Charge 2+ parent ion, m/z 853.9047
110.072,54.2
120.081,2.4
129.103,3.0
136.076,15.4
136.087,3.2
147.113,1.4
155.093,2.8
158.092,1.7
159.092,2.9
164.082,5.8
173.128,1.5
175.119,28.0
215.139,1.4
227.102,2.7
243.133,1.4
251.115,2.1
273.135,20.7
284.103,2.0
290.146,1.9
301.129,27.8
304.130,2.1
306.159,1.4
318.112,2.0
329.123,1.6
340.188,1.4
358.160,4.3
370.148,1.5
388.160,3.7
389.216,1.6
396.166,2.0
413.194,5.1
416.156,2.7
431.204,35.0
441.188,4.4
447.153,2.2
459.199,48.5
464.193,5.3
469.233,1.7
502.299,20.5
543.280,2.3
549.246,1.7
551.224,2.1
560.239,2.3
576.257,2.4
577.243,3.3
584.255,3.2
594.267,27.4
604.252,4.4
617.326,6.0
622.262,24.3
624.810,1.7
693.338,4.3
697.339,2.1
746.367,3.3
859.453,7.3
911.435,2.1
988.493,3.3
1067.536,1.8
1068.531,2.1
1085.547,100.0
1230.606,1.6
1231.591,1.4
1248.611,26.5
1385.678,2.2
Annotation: y1 at 175.119; y2 at 290.146; y3 at 389.216; y4 at 502.299; y5 at 617.326; y6 at 746.367; y7 at 859.453; y8 at 988.493; y9 at 1085.547; y9++ at 543.280; y10 at 1248.611; y10++ at 624.810; y11 at 1385.678; y11++ at 693.338; b4 at 459.199; b5 at 622.262; y1-NH3 at 158.092; y9-H2O at 1067.536; y9-NH3 at 1068.531; y10-H2O at 1230.606; y10-NH3 at 1231.591; b3-H2O at 304.130; b4-H2O at 441.188; b5-H2O at 604.252; a4 at 431.204; a5 at 594.267; int. EI-CO at 215.139; int. PE at 227.102; int. EI at 243.133; int. YH-CO at 273.135; int. YH at 301.129; int. PEI at 340.188; int. IED at 358.160; int. SYH-H2O at 370.148; int. SYH at 388.160; int. YHY at 464.193; int. PEIE at 469.233; int. SYHY at 551.224; int. PEIED at 584.255; int. PEIEDL at 697.339; immonium H at 110.072; immonium Y at 136.076
ID: ASYHYPEIEDLVDR, 0.99
PTMs: none | Molecular formula: C76H111N19O26 | Calculated mass: 1705.7948 Da | Precursor mass error: +0.0 ppm | Share of listed intensity explained: 90% | Organism: Saccharomyces cerevisiae | Observed mass: 1705.795 Da | Cleavage: one end was not made by the enzyme

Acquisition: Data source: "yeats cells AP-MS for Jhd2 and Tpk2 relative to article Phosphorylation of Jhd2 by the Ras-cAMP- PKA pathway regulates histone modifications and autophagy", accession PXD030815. The sample analysed here came from Saccharomyces cerevisiae. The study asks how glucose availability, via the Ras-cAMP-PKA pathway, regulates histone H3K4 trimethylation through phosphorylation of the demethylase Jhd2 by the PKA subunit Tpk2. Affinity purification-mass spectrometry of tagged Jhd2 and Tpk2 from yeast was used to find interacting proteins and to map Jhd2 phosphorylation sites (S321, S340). Sample details: material: affinity-purified protein complexes from cell lysate; medium: YPD rich medium; time: grown to OD600 1.0; extract: anti-FLAG or IgG bead affinity purification, on-bead trypsin digest. Enzyme: trypsin. Precursors were fragmented using HCD; instrument: Q Exactive HF.